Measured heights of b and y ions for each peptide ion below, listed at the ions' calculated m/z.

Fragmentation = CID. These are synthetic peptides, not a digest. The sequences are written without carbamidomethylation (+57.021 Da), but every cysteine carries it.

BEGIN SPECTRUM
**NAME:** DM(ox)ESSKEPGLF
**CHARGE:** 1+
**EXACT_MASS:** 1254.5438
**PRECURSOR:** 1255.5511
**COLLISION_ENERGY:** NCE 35
392.112;3 [b3] 433.245;3 [y4] 479.144;3 [b4] 562.287;1 [y5] 566.176;3 [b5] 690.382;8 [y6]
694.271;13 [b6] 777.414;6 [y7] 823.314;100 [b7] 864.446;8 [y8] 920.367;3 [b8] 977.388;4 [b9]
993.489;5 [y9] 1090.472;48 [b10] 1140.524;45 [y10]
END SPECTRUM

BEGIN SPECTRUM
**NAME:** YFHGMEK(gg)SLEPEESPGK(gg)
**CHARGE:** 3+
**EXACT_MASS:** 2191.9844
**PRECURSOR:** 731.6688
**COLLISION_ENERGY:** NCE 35
261.156;8 [y1] 311.139;2 [b2] 318.177;6 [y2] 415.230;35 [y3] 429.204;20 [y7(2+)] 448.198;8 [b3]
493.725;2 [y8(2+)] 502.262;11 [y4] 504.224;8 [b7(2+)] 505.219;4 [b4] 547.740;6 [b8(2+)] 550.267;3 [y9(2+)]
593.783;3 [y10(2+)] 604.282;23 [b9(2+)] 631.305;8 [y5] 636.260;4 [b5] 668.803;81 [b10(2+)] 714.852;4 [y11(2+)]
717.330;6 [b11(2+)] 760.347;5 [y6] 765.302;10 [b6] 779.373;2 [y12(2+)] 781.851;5 [b12(2+)] 844.893;5 [y13(2+)]
846.372;9 [b13(2+)] 857.400;100 [y7] 873.404;13 [y14(2+)] 889.888;26 [b14(2+)] 938.415;3 [b15(2+)] 941.934;21 [y15(2+)]
966.925;14 [b16(2+)] 986.443;14 [y8] 1007.440;8 [b7] 1015.468;2 [y16(2+)] 1094.472;3 [b8] 1099.527;4 [y9]
1186.559;3 [y10] 1207.556;4 [b9] 1336.599;11 [b10]
END SPECTRUM

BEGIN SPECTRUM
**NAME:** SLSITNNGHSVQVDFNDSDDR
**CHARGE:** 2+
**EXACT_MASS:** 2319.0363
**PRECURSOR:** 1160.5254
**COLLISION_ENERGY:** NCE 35
401.239;3 [b4] 492.205;33 [y4] 502.287;2 [b5] 506.246;4 [b10(2+)] 555.781;2 [b11(2+)] 607.232;6 [y5]
655.286;4 [y11(2+)] 669.344;2 [b13(2+)] 721.275;12 [y6] 730.373;3 [b7] 787.394;4 [b8] 795.843;5 [y14(2+)]
800.392;2 [b15(2+)] 852.864;2 [y15(2+)] 868.343;100 [y7] 909.885;14 [y16(2+)] 924.453;44 [b9] 958.443;8 [b18(2+)]
960.409;18 [y17(2+)] 983.370;82 [y8] 1011.485;28 [b10] 1016.951;25 [y18(2+)] 1060.467;24 [y19(2+)] 1073.470;3 [b20(2+)]
1082.438;38 [y9] 1110.554;40 [b11] 1117.009;76 [y20(2+)] 1210.497;57 [y10] 1238.612;21 [b12] 1309.566;35 [y11]
1337.681;36 [b13] 1396.598;70 [y12] 1452.708;66 [b14] 1533.656;28 [y13] 1590.678;32 [y14] 1599.776;5 [b15]
1704.721;14 [y15] 1713.819;3 [b16] 1818.764;3 [y16] 1828.846;23 [b17] 1915.878;2 [b18] 1919.811;12 [y17]
END SPECTRUM

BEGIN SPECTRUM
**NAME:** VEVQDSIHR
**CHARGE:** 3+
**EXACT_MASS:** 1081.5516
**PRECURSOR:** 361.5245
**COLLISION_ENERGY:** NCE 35
175.119;2 [y1] 229.118;20 [b2] 256.651;3 [y4(2+)] 312.178;4 [y2] 314.164;1 [y5(2+)] 328.187;1 [b3]
378.193;4 [y6(2+)] 425.262;1 [y3] 427.728;100 [y7(2+)] 492.249;28 [y8(2+)] 512.294;1 [y4] 627.321;4 [y5]
END SPECTRUM